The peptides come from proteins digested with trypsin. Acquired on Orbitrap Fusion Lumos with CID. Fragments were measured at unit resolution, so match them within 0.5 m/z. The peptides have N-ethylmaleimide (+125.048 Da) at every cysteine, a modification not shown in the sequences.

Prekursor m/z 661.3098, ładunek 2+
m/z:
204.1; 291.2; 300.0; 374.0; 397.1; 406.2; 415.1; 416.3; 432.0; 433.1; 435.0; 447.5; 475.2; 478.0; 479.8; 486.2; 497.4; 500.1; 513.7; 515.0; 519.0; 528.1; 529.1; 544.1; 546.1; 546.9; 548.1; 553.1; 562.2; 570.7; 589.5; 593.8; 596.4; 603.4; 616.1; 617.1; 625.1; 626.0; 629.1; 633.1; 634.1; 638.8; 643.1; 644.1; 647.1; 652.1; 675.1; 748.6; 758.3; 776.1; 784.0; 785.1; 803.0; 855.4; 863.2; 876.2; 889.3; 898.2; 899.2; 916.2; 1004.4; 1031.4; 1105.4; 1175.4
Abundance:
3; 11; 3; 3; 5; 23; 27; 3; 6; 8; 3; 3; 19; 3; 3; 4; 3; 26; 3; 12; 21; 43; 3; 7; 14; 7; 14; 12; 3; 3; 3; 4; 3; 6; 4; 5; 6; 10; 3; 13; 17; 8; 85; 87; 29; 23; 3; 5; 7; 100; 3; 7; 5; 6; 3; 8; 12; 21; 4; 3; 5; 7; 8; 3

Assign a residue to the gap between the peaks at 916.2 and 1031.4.
Gap: 115.2 | Match: aspartate (D) | Residue mass: 115.0

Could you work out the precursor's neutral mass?
The calculation (m/z − 1.00728) × 2 returns 1320.605 Da.

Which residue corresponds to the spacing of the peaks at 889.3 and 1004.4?
The residue matching the gap of 115.1 is aspartate (D), residue mass 115.0.

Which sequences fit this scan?
* ESTDIEQLDSGK: 99%

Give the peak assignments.
- 204.1: y2
- 291.2: y3
- 406.2: y4
- 519.0: y5
- 647.1: y6
- 776.1: y7
- 889.3: y8
- 1004.4: y9
- 1105.4: y10
- 553.1: y10++
- 433.1: b4
- 546.1: b5
- 675.1: b6
- 803.0: b7
- 916.2: b8
- 1031.4: b9
- 629.1: y6-H2O
- 758.3: y7-H2O
- 300.0: b3-H2O
- 415.1: b4-H2O
- 528.1: b5-H2O
- 785.1: b7-H2O
- 898.2: b8-H2O
- 652.1: precursor-H2O++
- 416.3: b4-H2O iso1
- 529.1: b5-H2O iso1
- 546.9: b5 iso1

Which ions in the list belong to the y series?
y2, y3, y4, y5, y6, y7, y8, y9 and y10.

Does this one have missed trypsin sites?
There are none.

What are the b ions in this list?
b4, b5, b6, b7, b8 and b9.